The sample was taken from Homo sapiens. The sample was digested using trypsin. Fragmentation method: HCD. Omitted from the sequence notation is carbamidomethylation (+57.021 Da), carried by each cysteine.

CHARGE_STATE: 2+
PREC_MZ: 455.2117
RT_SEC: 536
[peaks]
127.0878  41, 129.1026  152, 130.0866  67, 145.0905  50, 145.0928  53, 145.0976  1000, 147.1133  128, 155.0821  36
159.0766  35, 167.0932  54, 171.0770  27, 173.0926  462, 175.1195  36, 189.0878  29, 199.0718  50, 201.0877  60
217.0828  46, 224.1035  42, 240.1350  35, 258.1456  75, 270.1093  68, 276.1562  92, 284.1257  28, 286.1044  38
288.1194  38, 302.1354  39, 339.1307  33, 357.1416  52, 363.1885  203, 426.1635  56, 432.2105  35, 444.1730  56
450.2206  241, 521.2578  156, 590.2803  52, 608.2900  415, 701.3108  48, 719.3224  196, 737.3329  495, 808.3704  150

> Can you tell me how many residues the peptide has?
Residue count: 9.

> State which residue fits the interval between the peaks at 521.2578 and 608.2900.
Between the peaks lies a gap of 87.0322, matching serine (S), for which the residue mass is 87.0320.

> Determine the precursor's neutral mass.
Neutral mass: 908.409 Da; formula: (m/z − 1.00728) × 2.

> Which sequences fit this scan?
TAESASSEK, 0.99

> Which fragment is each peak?
147.1133 y1
276.1562 y2
363.1885 y3
450.2206 y4
521.2578 y5
608.2900 y6
737.3329 y7
808.3704 y8
173.0926 b2
302.1354 b3
129.1026 y1-H2O
130.0866 y1-NH3
258.1456 y2-H2O
432.2105 y4-H2O
590.2803 y6-H2O
719.3224 y7-H2O
155.0821 b2-H2O
284.1257 b3-H2O
145.0976 a2
159.0766 int SA
189.0878 int ES-CO
199.0718 int ES-H2O
201.0877 int AE
217.0828 int ES
270.1093 int AES-H2O
288.1194 int AES

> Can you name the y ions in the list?
y1, y2, y3, y4, y5, y6, y7 and y8.

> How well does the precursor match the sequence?
The theoretical m/z is 455.2116, which gives an error of +0.2 ppm.

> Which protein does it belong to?
Solute carrier organic anion transporter family member 1B3 (SLCO1B3, Q9NPD5), residues 10 to 18 (other genes whose proteins hold it: 1).